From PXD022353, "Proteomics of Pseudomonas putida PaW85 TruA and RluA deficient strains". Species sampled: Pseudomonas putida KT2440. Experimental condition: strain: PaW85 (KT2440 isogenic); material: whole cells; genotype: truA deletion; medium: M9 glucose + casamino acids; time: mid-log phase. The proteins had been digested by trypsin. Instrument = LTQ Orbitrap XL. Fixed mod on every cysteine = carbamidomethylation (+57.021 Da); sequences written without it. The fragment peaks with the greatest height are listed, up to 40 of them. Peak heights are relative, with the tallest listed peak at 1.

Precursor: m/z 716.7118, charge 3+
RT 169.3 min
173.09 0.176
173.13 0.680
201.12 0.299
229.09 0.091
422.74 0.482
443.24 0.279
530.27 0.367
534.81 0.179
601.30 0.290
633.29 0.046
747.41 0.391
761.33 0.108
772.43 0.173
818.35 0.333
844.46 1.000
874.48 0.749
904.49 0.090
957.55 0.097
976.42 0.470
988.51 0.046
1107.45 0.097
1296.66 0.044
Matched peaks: 844.46 -> y7+; 874.48 -> y15++; 422.74 -> y7++; 747.41 -> y6+; 530.27 -> b10-NH3++; 173.09 -> b2+; 957.55 -> y8+; 229.09 -> int NN; 988.51 -> y17++; 1296.66 -> y11+
Candidate sequences: {"TANNPLLQSHDLPPFSQIR": "90%"}
Calculated mass: 2147.1124 Da
Share of listed intensity explained: 53%
Cleavages seen: 6 of 18
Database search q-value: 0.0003
From protein: oligopeptidase A (prlC, Q88RN3)
Protein's organism: Pseudomonas putida
Neutral mass: 2147.114 Da
Likely co-fragmented peptide: TVMGEMGMAMMGTGCASGPNR, 3+, precursor 715.96. Ions: 201.12 -> b2+; 443.24 -> y4+; 601.30 -> y6+; 761.33 -> y7+; 818.35 -> y8+; 976.42 -> y10+